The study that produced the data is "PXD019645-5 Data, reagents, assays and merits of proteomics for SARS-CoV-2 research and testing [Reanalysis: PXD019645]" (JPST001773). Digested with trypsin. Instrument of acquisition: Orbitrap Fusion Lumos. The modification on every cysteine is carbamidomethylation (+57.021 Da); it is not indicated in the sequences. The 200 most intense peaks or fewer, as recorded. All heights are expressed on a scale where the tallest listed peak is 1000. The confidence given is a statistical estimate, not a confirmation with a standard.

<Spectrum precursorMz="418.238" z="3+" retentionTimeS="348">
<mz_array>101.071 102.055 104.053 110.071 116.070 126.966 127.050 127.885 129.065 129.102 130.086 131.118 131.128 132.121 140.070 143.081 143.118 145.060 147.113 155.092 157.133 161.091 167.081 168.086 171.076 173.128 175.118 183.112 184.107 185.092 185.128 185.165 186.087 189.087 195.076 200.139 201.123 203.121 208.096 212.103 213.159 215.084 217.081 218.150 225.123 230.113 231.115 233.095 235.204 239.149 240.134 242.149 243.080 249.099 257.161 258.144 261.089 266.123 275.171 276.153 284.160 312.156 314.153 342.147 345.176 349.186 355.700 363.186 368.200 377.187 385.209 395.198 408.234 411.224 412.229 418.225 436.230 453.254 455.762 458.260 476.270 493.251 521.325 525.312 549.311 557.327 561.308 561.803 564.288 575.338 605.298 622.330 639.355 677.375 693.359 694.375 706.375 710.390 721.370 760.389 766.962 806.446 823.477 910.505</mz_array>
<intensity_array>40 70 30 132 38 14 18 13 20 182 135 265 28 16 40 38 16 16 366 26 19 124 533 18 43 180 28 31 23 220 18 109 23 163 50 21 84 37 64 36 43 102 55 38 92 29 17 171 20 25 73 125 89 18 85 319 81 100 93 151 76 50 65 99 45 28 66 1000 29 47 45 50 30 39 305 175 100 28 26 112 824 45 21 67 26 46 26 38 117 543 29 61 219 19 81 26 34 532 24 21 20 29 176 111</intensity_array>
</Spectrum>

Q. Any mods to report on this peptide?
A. Modifications to report: none.

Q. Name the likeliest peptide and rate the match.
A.
1) LQTSLANLHQK - 0.99

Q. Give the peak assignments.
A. 101.07 = immonium Q, 110.07 = immonium H, 129.10 = y1-H2O, 130.09 = y1-NH3, 147.11 = y1, 225.12 = b2-NH3, 242.15 = b2, 257.16 = y2-H2O, 258.14 = y2-NH3, 275.17 = y2, 355.70 = y6^2+, 395.20 = y3-NH3, 412.23 = y3, 436.23 = int. ANLH, 455.76 = y8^2+, 493.25 = int. NLHQ, 525.31 = y4, 561.31 = y10-H2O^2+, 561.80 = y10-NH3^2+, 622.33 = y5-NH3, 639.36 = y5, 710.39 = y6, 806.45 = y7-NH3, 823.48 = y7, 910.51 = y8

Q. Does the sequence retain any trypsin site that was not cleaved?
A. Zero missed sites.